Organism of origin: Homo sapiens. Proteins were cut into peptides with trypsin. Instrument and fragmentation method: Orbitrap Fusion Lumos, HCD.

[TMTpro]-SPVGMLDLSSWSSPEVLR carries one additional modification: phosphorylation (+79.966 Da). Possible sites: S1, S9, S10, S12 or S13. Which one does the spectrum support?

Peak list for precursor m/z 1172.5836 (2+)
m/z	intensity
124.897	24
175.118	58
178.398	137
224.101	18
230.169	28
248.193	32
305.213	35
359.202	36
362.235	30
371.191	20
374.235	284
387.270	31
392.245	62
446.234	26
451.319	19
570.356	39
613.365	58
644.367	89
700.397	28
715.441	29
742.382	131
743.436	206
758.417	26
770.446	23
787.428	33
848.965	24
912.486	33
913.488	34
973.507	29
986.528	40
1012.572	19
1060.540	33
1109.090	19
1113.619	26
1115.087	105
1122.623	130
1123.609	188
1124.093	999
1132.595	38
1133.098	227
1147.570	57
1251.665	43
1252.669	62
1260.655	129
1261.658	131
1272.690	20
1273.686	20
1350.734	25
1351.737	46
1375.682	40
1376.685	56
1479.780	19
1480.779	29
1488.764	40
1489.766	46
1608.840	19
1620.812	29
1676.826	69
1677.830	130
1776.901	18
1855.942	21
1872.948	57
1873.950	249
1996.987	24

The modification is on S1: [TMTpro]-S[Phospho]PVGMLDLSSWSSPEVLR. The modification must be on S1, not on S9, to fit y11 at 1260.655, y15 at 1676.826 and y17 at 1872.948. S1 fits y11 at 1260.655, y15 at 1676.826 and y17 at 1872.948; the alternative, S10, fails to. There is a fit between y11 at 1260.655, y15 at 1676.826 and y17 at 1872.948 and S1, and none between y11 at 1260.655, y15 at 1676.826 and y17 at 1872.948 and S12.

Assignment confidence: confident, 99%
Marked peaks: 175.118 [y1]; 387.270 [y3]; 613.365 [y5]; 700.397 [y6]; 787.428 [y7]; 973.507 [y8]; 1060.540 [y9]; 1147.570 [y10]; 1260.655 [y11]; 1375.682 [y12]; 1488.764 [y13]; 1676.826 [y15]; 1872.948 [y17]; 570.356 [b3-H3PO4]; 758.417 [b5-H3PO4]; 986.528 [b7-H3PO4]; 305.213 [whole tag]; 1261.658 [y11 isotope]; 1376.685 [y12 isotope]; 1489.766 [y13 isotope]; 1677.830 [y15 isotope]